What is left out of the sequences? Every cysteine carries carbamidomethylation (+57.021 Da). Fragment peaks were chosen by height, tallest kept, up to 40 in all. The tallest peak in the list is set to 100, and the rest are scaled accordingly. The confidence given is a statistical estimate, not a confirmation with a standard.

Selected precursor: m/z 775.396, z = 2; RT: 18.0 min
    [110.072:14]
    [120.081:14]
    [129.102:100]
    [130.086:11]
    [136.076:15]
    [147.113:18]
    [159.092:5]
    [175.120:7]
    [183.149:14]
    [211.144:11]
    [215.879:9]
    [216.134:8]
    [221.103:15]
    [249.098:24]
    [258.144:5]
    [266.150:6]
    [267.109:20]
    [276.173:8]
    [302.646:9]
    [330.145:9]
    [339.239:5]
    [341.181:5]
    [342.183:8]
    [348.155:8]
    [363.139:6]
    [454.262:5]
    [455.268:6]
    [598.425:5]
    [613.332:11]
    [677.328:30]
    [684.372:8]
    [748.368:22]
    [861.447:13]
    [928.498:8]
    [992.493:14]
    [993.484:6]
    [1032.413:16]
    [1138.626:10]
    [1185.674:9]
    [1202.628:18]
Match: LSM[Oxidation]PIMIAPSAM[Oxidation]QK (good)
Mods: oxidation on M3 and oxidation on M12 | Elemental formula: C66H116N16O20S3 | Monoisotopic mass: 1548.7714 Da | Share of listed intensity explained: 56% | Source protein: (S)-2-hydroxy-acid oxidase (LOC100835569, A0A0Q3LDI0) | Protein positions: 104-117 | Organism: Brachypodium distachyon | Measured neutral mass: 1548.777 Da | Order taken from the database: L1-M3, P4-I5, P9-Q13
Interpreted peaks:
ion	m/z
y1-H2O	129.102
y1-NH3	130.086
y1	147.113
y2-NH3	258.144
b3-H2O	330.145
int(PIM)	342.183
b3	348.155
int(PIMI)	455.268
y6-CH4SO	613.332
y6	677.328
y7-CH4SO	684.372
y7	748.368
y8	861.447
y9-CH4SO	928.498
y9	992.493
y11-CH4SO	1138.626
y11	1202.628

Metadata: Sample source (organism): Brachypodium distachyon. Recorded for this sample: material: leaf; health: healthy; extract: co-immunoprecipitation eluate, in-gel trypsin digest. Digestion: trypsin. Which instrument and fragmentation? Q Exactive HF and HCD.